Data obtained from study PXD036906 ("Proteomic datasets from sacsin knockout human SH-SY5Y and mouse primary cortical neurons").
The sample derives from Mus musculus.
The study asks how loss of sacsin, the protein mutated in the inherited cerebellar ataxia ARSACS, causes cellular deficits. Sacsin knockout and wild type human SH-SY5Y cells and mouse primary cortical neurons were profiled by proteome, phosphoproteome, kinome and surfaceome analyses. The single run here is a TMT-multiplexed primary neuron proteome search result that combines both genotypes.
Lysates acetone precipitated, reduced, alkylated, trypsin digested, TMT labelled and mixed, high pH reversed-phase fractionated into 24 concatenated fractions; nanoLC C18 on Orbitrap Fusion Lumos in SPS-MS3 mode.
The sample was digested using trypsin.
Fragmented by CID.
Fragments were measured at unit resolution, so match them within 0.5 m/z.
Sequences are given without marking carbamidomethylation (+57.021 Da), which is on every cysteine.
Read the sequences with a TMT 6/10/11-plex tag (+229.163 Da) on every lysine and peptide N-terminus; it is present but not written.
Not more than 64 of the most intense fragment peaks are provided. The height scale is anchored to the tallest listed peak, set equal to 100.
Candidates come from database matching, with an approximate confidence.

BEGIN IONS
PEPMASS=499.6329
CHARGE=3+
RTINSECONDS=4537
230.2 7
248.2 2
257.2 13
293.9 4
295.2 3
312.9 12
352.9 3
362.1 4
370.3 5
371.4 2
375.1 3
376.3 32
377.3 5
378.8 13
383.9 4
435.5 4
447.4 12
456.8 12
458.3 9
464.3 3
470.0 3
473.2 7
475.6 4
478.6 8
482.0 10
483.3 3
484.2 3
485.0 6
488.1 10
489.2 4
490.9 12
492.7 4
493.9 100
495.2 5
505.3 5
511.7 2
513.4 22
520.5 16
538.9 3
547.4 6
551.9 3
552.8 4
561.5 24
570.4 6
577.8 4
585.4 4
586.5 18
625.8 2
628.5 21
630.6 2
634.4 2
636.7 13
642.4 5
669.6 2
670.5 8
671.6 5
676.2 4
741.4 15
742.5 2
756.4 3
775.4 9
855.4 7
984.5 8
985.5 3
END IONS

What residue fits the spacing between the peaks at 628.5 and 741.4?
Difference 112.9, in line with leucine or isoleucine (L/I) (residue mass 113.1).

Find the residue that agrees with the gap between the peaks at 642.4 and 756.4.
The match is asparagine (N): gap 114.0, residue mass 114.0.

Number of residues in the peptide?
Peptide length = 9 residues.

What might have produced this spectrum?
1. IDGLLNEHK (99%)

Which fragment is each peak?
| m/z | ion |
|---|---|
| 493.9 | parent-H2O+++ |
| 376.3 | y(1) |
| 561.5 | b(8)++ |
| 513.4 | y(2) |
| 628.5 | b(4) |
| 520.5 | y(7)++ |
| 741.4 | b(5) |
| 257.2 | y(2)++ |
| 378.8 | y(4)++ |
| 458.3 | b(2) |
| 984.5 | b(7) |
| 642.4 | y(3) |
| 377.3 | y(1) iso1 |
| 435.5 | y(5)++ |
| 577.8 | y(8)++ |
| 985.5 | b(7) iso1 |
| 756.4 | y(4) |
| 742.5 | b(5) iso1 |

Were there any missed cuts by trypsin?
It has none.

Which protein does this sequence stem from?
Proline-rich protein 12 (Prr12, E9PYL2), residues 1884 to 1892.

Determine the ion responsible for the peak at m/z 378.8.
The annotation at m/z 378.8 is y(4)++, which stands for the last 4 residues (NEHK), charge 2+.